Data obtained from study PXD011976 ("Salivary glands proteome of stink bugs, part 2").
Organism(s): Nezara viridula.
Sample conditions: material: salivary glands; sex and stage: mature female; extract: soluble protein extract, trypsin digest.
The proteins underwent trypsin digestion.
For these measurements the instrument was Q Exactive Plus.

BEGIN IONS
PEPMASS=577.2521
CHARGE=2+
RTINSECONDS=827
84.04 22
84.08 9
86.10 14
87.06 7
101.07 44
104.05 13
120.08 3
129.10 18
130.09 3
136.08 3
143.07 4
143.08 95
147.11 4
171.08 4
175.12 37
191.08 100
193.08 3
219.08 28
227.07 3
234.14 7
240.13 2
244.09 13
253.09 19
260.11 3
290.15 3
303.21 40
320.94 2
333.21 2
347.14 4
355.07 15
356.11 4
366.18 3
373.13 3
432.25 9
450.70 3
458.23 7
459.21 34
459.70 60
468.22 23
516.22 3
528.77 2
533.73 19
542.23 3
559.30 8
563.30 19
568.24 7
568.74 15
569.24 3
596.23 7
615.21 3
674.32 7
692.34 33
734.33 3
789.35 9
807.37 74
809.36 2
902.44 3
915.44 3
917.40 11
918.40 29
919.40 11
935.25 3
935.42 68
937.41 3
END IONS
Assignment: SMQDEMEKR (0.99)
Calculated mass: 1152.4903 Da; Precursor mass error: -0.6 ppm; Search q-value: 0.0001; Measured neutral mass: 1152.490 Da; Order not shown by the fragments: none
Assignments:
191.08,a2
807.37,y6
935.42,y7
459.70,y7-NH3++
101.07,imm. Q
303.21,y2
175.12,y1
459.21,y7-H2O++
692.34,y5
918.40,y7-NH3
219.08,b2
468.22,y7++
84.04,imm. E-H2O
563.30,y4
533.73,y8++
568.74,parent-NH3++
244.09,QD internal
104.05,imm. M
789.35,y6-H2O
84.08,imm. K-NH3
432.25,y3
674.32,y5-H2O
568.24,parent-H2O++
347.14,b3
260.11,MQ internal
373.13,QDE internal
Probably co-isolated: DHLDDPEVSK, charge 2, m/z 577.77; its peaks: y1 147.11, y2 234.14, b2 253.09, y3 333.21, b3 366.18, b5 596.23, y8 902.44